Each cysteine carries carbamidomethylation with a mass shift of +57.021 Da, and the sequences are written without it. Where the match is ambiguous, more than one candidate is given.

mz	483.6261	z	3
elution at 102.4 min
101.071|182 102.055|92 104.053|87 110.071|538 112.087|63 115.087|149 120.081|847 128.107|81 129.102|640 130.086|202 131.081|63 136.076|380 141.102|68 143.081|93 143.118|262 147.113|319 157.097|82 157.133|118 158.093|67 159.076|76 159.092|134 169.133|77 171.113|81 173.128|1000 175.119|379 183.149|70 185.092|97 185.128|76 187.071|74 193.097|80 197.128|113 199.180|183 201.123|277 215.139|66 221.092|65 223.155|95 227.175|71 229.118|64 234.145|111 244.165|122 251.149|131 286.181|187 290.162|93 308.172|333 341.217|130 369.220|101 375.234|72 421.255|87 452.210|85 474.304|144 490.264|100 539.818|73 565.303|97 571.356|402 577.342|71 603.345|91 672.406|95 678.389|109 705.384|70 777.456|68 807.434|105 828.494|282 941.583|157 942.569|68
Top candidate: TVGLHLGVTPSVIR
Confidence: high
Molecular formula: C65H113N19O18
Calculated mass: 1447.8511 Da
Intensity explained: 39%
Bond coverage: 9 of 13
Observed mass: 1447.856 Da
Order not shown by the fragments: T1-V2, G3-L4, S11-I13
Peak annotations: 173.128: a(2), 110.071: immonium H, 571.356: y(5), 175.119: y(1), 308.172: int. GLH, 828.494: y(8), 201.123: b(2), 286.181: y(5) 2+, 941.583: y(9), 474.304: y(4), 678.389: b(7), 672.406: y(6), 421.255: int. GLHL, 539.818: y(10) 2+, 777.456: b(8), 158.093: y(1)-NH3, 112.087: immonium R-NH3

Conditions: The sample was prepared from Homo sapiens. The sample: strain: primary erythroid progenitor (CFU-E) cells; material: whole cell lysate; clinical group: healthy donor; treatment: unstimulated, growth factor deprived; method: label-free LC-MS/MS, Q Exactive. Fragmentation: HCD.